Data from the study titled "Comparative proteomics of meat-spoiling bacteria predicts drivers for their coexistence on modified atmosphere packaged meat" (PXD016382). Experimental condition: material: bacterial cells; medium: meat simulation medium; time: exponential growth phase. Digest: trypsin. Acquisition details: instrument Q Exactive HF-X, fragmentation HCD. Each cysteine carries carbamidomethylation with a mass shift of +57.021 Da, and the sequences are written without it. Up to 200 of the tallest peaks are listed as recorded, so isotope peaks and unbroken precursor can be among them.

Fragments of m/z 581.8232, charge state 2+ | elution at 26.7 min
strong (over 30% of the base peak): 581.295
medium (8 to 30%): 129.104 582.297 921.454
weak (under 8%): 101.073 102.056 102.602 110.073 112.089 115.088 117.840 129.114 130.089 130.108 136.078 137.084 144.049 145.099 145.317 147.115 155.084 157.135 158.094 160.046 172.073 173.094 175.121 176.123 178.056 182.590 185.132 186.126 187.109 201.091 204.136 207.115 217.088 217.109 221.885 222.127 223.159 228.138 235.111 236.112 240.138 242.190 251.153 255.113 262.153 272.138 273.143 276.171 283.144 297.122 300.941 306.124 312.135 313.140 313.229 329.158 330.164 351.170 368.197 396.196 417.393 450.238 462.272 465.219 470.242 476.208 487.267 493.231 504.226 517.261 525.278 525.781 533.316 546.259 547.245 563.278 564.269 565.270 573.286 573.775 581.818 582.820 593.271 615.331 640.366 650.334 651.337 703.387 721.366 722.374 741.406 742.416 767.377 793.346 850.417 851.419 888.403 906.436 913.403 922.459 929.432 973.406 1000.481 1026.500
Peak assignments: y1 175.12 | y2 276.17 | y4 487.27 | y5 650.33 | y6 721.37 | y7 850.42 | y8 921.45 | y9^2+ 525.28 | b2 242.19 | b3 313.23 | y1-17 158.09 | y4-17 470.24 | parent^2+ 581.82 | immonium E 102.06 | immonium R-17 112.09 | immonium R 129.11 | immonium Y 136.08 | y1 isotope 176.12 | y9^2+ isotope 525.78 | y5 isotope 651.34 | y6 isotope 722.37 | y7 isotope 851.42 | y8 isotope 922.46
Ranked matches: {"LKAEAYPNTR": 0.99}
Modifications: none
Precursor error: +15.1 ppm
Intensity explained: 19%
Bonds covered: 8 of 9
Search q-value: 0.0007
Protein match: NAD(P)-dependent oxidoreductase (RAK27_09395, A0AAW9K634)
Location: 134-143
Species: Carnobacterium maltaromaticum
Order not shown by the fragments: P7-N8